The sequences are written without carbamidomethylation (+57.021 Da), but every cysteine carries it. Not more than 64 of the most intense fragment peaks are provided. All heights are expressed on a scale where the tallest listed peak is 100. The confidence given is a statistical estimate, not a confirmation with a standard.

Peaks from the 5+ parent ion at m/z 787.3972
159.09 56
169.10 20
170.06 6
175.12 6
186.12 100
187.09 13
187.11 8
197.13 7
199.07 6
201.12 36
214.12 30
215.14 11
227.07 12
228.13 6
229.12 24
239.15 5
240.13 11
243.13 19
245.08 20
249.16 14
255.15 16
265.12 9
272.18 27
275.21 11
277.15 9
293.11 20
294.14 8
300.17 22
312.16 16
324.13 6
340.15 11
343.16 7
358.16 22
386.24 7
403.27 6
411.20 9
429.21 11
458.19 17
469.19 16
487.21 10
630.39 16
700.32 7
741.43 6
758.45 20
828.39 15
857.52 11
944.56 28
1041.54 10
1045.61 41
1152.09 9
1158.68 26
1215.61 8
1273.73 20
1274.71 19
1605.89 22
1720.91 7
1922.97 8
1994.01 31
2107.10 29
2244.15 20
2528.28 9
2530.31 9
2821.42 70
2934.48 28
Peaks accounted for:
275.21 → y2
403.27 → y3
630.39 → y5
758.45 → y6
857.52 → y7
944.56 → y8
1045.61 → y9
1158.68 → y10
1273.73 → y11
1605.89 → y14
1720.91 → y15
1922.97 → y17
1994.01 → y18
2107.10 → y19
2244.15 → y20
1215.61 → y22^2
2821.42 → y25
2934.48 → y26
214.12 → b2
343.16 → b3
458.19 → b4
700.32 → b6
386.24 → y3-NH3
741.43 → y6-NH3
186.12 → a2
169.10 → int(SV-H2O)
187.11 → int(SV)
197.13 → int(LT-H2O)
201.12 → int(VE-CO)
215.14 → int(LT)
227.07 → int(ED-H2O)
228.13 → int(VQ)
229.12 → int(VE)
243.13 → int(IE)
245.08 → int(ED)
249.16 → int(LY-CO)
265.12 → int(YE-CO)
272.18 → int(LW-CO)
277.15 → int(LY)
293.11 → int(YE)
300.17 → int(LW)
324.13 → int(EGH)
340.15 → int(EDI-H2O)
358.16 → int(EDI)
411.20 → int(ELW-H2O)
429.21 → int(ELW)
487.21 → int(EDIE)
159.09 → imm. W
ID: NVEDIELWLYEVEGHLASDDFGKDLTSVQNLQKK
How sure: 99%
Other possibilities: n/a
PTMs: none; Calculated mass: 3931.9480 Da; Mass error: +0.4 ppm; Share of listed intensity explained: 85%; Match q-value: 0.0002

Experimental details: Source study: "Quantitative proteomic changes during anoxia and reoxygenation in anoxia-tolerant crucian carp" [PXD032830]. Conditions of this sample: organism: Carassius carassius. Enzymatic digestion was performed using trypsin. Note that the instrument was Q Exactive.